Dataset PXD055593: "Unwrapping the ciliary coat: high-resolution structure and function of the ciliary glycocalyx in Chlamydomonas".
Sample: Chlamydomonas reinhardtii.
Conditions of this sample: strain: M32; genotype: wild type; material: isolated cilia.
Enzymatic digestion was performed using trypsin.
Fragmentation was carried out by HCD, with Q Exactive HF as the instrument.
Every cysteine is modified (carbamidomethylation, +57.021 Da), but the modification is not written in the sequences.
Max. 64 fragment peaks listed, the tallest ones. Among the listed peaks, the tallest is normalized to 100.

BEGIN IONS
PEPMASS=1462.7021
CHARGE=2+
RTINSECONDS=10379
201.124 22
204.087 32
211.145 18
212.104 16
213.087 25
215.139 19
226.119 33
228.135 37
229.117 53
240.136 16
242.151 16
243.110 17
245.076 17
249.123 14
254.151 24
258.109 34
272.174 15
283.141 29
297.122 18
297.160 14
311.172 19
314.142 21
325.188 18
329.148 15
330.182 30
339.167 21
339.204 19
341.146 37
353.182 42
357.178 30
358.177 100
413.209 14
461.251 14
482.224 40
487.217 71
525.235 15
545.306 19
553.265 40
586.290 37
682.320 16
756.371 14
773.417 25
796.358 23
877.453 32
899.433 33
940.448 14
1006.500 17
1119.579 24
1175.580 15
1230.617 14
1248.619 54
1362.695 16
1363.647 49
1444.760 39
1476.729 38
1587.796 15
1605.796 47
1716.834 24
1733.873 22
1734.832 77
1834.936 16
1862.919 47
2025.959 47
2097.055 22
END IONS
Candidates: {"(-17.03)-QFVEVQNAYKEELDEIENAFLQER": "secure, 99%"}
Formula: C130H194N32O45; Error: +0.7 ppm; Explained intensity: 60%; Bond coverage: 15 of 23; From protein: Dynein regulatory complex protein 1 (DRC1, P0DL09); Residues whose order the peaks leave open: Q1-V3, Q6-N7, N18-F20, L21-R24
Peaks accounted for:
  545.306 y4
  877.453 y7
  1006.500 y8
  1119.579 y9
  1248.619 y10
  1363.647 y11
  1476.729 y12
  1605.796 y13
  1734.832 y14
  1862.919 y15
  2025.959 y16
  2097.055 y17
  358.177 b3
  487.217 b4
  586.290 b5
  899.433 b8
  1230.617 y10-H2O
  1587.796 y13-H2O
  1716.834 y14-H2O
  341.146 b3-NH3
  330.182 a3
  201.124 internal VE-CO
  228.135 internal VQ
  229.117 internal VE
  242.151 internal LQ
  243.110 internal QN
  245.076 internal DE
  258.109 internal QE
  339.167 internal EVQ-H2O
  357.178 internal EVQ